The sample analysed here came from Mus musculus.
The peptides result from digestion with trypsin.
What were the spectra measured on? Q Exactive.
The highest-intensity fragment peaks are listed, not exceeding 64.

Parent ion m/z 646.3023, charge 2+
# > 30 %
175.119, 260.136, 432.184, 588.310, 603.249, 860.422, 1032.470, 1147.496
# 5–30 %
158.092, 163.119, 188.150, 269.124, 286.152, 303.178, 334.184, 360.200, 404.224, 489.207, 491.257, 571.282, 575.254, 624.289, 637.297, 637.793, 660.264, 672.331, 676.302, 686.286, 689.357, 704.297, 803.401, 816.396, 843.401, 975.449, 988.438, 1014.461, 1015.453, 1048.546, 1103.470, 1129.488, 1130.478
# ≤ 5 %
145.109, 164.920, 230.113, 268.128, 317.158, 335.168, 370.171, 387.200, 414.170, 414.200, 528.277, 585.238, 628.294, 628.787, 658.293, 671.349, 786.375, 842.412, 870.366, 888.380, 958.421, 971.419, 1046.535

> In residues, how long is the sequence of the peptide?
11 residues in total.

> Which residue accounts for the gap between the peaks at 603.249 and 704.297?
gap=101.048; residue=threonine (T); residue mass=101.048

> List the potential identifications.
[+144.1021]-DGDGNTPSTQR (0.99)

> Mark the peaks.
175.119 [y_1 +R] | 303.178 [y_2 +Q] | 404.224 [y_3 +T] | 491.257 [y_4 +S] | 588.310 [y_5 +P] | 689.357 [y_6 +T] | 803.401 [y_7 +N] | 860.422 [y_8 +G] | 975.449 [y_9 +D] | 1032.470 [y_10 +G] | 260.136 [b_1 +[+144.1021]-D] | 317.158 [b_2 +G] | 432.184 [b_3 +D] | 489.207 [b_4 +G] | 603.249 [b_5 +N] | 704.297 [b_6 +T] | 888.380 [b_8 +PS] | 158.092 [y_1-NH3] | 286.152 [y_2-NH3] | 387.200 [y_3-NH3] | 571.282 [y_5-NH3] | 671.349 [y_6-H2O] | 672.331 [y_6-NH3] | 786.375 [y_7-NH3] | 842.412 [y_8-H2O] | 843.401 [y_8-NH3] | 958.421 [y_9-NH3] | 1014.461 [y_10-H2O] | 1015.453 [y_10-NH3] | 414.170 [b_3-H2O] | 585.238 [b_5-H2O] | 686.286 [b_6-H2O] | 870.366 [b_8-H2O] | 971.419 [b_9-H2O] | 575.254 [a_5] | 676.302 [a_6] | 637.297 [precursor-H2O(2+)] | 637.793 [precursor-NH3(2+)] | 230.113 [internal-TQ] | 370.171 [internal-GNTP] | 414.200 [internal-PSTQ] | 145.109 [tag ion]